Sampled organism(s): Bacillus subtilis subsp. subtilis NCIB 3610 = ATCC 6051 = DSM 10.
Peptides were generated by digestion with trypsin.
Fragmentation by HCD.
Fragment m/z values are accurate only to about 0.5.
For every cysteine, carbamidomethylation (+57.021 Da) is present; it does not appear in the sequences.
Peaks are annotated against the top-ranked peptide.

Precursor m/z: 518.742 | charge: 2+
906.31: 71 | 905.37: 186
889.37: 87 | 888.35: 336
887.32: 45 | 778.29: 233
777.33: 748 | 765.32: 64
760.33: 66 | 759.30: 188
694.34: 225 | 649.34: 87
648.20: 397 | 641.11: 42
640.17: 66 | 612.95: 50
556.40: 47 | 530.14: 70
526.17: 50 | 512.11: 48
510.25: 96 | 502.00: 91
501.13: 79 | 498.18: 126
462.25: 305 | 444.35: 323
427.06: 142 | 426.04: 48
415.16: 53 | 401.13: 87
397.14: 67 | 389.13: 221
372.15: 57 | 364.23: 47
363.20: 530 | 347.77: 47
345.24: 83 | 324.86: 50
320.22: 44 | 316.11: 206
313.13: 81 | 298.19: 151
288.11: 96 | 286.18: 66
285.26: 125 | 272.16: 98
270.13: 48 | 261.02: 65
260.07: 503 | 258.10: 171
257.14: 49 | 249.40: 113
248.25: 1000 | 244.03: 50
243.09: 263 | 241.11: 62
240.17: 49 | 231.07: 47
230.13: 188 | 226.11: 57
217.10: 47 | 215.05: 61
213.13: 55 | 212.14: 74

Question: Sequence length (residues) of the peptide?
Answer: A total of 8 residues.

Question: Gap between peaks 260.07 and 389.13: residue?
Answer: Here the gap is 129.06, a match for glutamate (E) with its residue mass of 129.04.

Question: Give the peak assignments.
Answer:
- y(2) +TK, 248.25
- y(3) +D, 363.20
- y(4) +V, 462.25
- y(5) +W, 648.20
- y(6) +E, 777.33
- y(7) +Q, 905.37
- b(2) +MQ, 260.07
- b(3) +E, 389.13
- y(2)-H2O, 230.13
- y(3)-H2O, 345.24
- y(6)-H2O, 759.30
- y(7)-H2O, 887.32
- y(7)-NH3, 888.35
- b(2)-NH3, 243.09
- b(3)-NH3, 372.15
- y(3) M+1, 364.23
- y(5) M+1, 649.34
- y(6) M+1, 778.29
- y(7)-NH3 M+1, 889.37
- y(7) M+1, 906.31

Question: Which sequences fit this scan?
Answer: MQEWVDTK
Conf.: secure

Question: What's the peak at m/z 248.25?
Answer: The signal at m/z 248.25 is annotated y(2): the last 2 residues (TK), charge 1+.

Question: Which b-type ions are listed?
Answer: b2 and b3.